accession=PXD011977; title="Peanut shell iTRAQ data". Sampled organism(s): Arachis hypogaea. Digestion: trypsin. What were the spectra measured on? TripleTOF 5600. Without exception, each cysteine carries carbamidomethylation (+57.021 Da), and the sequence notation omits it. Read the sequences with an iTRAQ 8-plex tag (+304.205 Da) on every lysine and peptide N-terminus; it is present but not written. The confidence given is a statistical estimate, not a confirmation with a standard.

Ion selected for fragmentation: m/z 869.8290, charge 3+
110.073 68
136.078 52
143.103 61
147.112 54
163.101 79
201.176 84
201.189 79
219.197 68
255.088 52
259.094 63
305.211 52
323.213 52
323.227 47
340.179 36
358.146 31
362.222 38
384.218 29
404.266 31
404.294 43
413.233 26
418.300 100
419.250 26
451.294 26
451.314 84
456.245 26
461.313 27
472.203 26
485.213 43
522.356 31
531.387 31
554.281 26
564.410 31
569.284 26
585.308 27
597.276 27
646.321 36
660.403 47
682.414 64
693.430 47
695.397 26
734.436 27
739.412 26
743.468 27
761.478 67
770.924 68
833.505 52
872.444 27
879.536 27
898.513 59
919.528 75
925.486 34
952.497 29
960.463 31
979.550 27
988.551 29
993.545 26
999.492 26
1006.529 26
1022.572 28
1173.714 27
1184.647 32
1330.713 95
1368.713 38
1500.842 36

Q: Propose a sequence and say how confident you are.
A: LIETHFGIDVATSPEELK [firm]

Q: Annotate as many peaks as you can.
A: 451.314 is y1; 564.410 is y2; 919.528 is y5; 418.300 is b1; 531.387 is b2; 761.478 is b4; 898.513 is b5; 1330.713 is b9; 1500.842 is b11; 988.551 is y6-H2O; 743.468 is b4-H2O; 110.073 is Imm-H; 305.211 is cleaved tag

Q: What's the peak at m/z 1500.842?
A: The ion b11 gives the peak at m/z 1500.842; it corresponds to the first 11 residues (LIETHFGIDVA), charge 1+.

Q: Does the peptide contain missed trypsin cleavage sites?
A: Count: 0.

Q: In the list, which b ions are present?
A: b1, b2, b4, b5, b9 and b11.

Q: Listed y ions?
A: y1, y2 and y5.